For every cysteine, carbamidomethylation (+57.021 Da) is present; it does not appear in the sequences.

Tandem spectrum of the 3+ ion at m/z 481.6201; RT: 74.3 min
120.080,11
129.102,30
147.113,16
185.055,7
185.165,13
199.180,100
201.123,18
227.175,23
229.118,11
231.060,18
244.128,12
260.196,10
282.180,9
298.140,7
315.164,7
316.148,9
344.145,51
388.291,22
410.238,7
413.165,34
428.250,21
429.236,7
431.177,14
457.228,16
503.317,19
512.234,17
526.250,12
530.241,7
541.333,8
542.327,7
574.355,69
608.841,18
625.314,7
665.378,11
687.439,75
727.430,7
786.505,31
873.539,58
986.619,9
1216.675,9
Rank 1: IIDDLSVIADKLK, confident
Elemental formula: C65H115N15O21
Error: -0.5 ppm
Share of listed intensity explained: 83%
Explained peaks: {"147.11": "y_1+", "260.20": "y_2+", "388.29": "y_3+", "503.32": "y_4+", "574.36": "y_5+", "687.44": "y_6+", "786.51": "y_7+", "873.54": "y_8+", "986.62": "y_9+", "1216.68": "y_11+", "608.84": "y_11++", "665.38": "y_12++", "227.18": "b_2+", "457.23": "b_4+", "129.10": "y_1-H2O+", "542.33": "y_10-H2O++", "199.18": "a_2+", "429.24": "a_4+", "201.12": "internal LS", "229.12": "internal ID", "231.06": "internal DD", "244.13": "internal DK", "298.14": "internal DLS-H2O", "315.16": "internal ADK", "316.15": "internal DLS", "344.15": "internal IDD", "428.25": "internal IADK", "431.18": "internal DDLS"}

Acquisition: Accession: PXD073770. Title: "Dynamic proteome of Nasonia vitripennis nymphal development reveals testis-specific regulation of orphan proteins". The material is from Nasonia vitripennis. Digestion: trypsin. Note that the instrument was Q Exactive HF.